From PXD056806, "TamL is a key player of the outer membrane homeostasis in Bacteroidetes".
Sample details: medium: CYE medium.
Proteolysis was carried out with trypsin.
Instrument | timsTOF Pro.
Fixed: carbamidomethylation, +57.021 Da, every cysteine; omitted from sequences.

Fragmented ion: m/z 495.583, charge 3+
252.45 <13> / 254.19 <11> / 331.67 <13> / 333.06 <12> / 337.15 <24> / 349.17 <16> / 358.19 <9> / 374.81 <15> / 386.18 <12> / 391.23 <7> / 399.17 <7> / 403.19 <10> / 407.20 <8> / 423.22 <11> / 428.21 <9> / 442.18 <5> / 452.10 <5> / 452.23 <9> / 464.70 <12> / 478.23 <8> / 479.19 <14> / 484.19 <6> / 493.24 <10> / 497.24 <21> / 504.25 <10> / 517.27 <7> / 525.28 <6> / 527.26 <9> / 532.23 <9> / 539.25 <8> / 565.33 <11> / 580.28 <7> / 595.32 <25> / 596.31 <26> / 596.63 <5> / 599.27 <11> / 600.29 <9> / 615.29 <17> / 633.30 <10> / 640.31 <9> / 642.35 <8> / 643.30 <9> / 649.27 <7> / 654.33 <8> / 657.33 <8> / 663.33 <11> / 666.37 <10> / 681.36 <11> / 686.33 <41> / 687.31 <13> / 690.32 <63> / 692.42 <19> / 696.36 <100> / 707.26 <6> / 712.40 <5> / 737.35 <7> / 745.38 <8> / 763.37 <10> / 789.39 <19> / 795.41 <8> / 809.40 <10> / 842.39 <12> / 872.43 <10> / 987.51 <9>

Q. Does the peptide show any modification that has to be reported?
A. Modifications to report: none.

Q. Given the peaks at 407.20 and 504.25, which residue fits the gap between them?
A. Observed 97.05, residue mass 97.05, matched to proline (P).

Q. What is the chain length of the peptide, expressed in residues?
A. It contains 12 residues.

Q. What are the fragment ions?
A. 337.15: b5-NH3²⁺, 349.17: y3, 399.17: int(DPW), 407.20: b3, 478.23: y4-H2O, 504.25: b4, 527.26: int(KDPW), 595.32: y5, 690.32: b5, 696.36: y6, 789.39: b6, 795.41: y7, 872.43: b7-H2O

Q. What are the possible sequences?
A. YKDPWVTVFSDK (very high)

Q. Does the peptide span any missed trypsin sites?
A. missed=1; after K2.

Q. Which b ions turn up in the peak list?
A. b3, b4, b5 and b6.

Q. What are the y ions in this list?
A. y3, y5, y6 and y7.